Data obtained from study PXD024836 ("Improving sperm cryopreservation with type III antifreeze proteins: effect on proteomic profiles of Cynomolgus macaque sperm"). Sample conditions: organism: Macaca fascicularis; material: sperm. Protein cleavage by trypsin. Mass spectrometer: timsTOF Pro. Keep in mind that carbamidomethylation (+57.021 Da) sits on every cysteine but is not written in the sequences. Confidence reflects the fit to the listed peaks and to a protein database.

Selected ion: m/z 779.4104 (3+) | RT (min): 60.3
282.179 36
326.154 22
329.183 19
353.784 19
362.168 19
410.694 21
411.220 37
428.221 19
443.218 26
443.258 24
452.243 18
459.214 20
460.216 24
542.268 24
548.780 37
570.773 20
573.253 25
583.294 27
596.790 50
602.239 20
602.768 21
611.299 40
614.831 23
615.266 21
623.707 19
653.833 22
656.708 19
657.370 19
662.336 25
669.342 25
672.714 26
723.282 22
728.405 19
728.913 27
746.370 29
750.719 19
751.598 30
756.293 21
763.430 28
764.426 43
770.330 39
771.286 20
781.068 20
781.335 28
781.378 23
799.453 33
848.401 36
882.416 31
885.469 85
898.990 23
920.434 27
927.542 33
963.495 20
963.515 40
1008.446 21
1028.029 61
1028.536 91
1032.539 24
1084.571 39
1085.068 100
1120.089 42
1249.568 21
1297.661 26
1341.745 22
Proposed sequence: PALEEAEAALNTIKPNDIATVR (high, 90%)
Calculated monoisotopic mass: 2335.2383 Da
Cleavages seen: 10 of 21
Residues whose order the peaks leave open: E7-A8, N11-K14, P15-R22
Annotated peaks:
m/z 885.469: y8+
m/z 1341.745: y12+
m/z 763.430: y14++
m/z 898.990: y17++
m/z 963.515: y18++
m/z 1028.029: y19++
m/z 1084.571: y20++
m/z 1120.089: y21++
m/z 282.179: b3+
m/z 411.220: b4+
m/z 611.299: b6+
m/z 882.416: b9+
m/z 329.183: y6-NH3++
m/z 1028.536: y19++ isotope
m/z 1085.068: y20++ isotope